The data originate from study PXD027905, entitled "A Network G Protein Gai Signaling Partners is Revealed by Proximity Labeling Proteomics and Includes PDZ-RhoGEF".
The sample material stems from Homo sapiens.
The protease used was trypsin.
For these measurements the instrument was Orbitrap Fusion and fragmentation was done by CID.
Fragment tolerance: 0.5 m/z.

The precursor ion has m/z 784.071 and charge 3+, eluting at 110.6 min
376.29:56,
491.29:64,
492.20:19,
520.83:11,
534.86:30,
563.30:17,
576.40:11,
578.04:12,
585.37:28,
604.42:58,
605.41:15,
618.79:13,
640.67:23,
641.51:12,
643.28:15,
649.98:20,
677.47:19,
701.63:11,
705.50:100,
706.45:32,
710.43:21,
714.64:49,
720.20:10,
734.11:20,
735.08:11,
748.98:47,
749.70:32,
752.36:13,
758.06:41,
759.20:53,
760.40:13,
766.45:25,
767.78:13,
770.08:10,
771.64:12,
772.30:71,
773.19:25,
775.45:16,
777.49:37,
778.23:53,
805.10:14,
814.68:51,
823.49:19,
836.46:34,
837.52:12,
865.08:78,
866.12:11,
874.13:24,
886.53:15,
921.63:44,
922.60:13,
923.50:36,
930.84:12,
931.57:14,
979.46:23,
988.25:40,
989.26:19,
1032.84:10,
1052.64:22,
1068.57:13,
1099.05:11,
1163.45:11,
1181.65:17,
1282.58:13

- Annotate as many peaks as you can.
  376.29 = y1, 491.29 = y2, 492.20 = y2 13C, 534.86 = b8++, 576.40 = b9-H2O++, 585.37 = b9++, 604.42 = y3, 605.41 = y3 13C, 649.98 = b10++, 705.50 = y4, 710.43 = y10++, 714.64 = b11++, 748.98 = b12-H2O++, 758.06 = b12++, 777.49 = b5, 778.23 = prec-H2O+++, 836.46 = y5, 837.52 = y5 13C, 865.08 = b14-H2O++, 874.13 = b14++, 921.63 = b15-H2O++, 923.50 = y6, 931.57 = b7, 988.25 = b16++, 1052.64 = y7, 1068.57 = b8, 1181.65 = y8, 1282.58 = y9

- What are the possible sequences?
  [TMT6plex]-ELFSAPGHTEESMTIDK[TMT6plex], probability 99%